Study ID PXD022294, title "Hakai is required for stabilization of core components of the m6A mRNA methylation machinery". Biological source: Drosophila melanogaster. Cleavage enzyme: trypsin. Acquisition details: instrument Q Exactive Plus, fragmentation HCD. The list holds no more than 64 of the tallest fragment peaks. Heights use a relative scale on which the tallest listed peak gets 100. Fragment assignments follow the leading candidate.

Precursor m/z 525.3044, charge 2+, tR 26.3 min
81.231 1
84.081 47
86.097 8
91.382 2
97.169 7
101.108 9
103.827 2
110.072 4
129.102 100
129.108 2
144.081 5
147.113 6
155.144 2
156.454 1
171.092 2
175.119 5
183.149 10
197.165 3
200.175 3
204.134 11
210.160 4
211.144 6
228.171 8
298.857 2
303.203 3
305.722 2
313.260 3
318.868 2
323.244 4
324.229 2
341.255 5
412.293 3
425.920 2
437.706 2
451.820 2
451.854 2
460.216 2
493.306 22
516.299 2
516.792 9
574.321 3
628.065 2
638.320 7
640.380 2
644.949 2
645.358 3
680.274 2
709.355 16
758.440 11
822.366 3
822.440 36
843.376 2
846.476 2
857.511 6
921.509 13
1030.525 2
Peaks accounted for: 129.102 is y1-18, 84.081 is immonium K-17, 822.440 is y8, 493.306 is precursor-64^2, 709.355 is y7, 921.509 is y9, 758.440 is y8-64, 204.134 is y2, 516.792 is precursor-17^2, 101.108 is a1, 228.171 is b2, 86.097 is immonium L/I, 638.320 is y6, 857.511 is y9-64, 211.144 is b2-17, 147.113 is y1, 341.255 is b3, 210.160 is b2-18, 323.244 is b3-18, 645.358 is y7-64, 303.203 is y3, 412.293 is b4, 200.175 is a2, 574.321 is y6-64, 313.260 is a3, 516.299 is precursor-18^2, 846.476 is b8, 324.229 is b3-17
Proposed peptide: KVIASM[Oxidation]TVGK (prob. 0.99)
Mods: oxidation on M6 | Formula: C45H84N12O14S | Share of listed intensity explained: 83% | From protein: AP complex subunit beta (AP-1-2beta, Q24253) | Taxon: Drosophila melanogaster | Precursor neutral mass: 1048.594 Da | Stretches of unproven order: S5-T7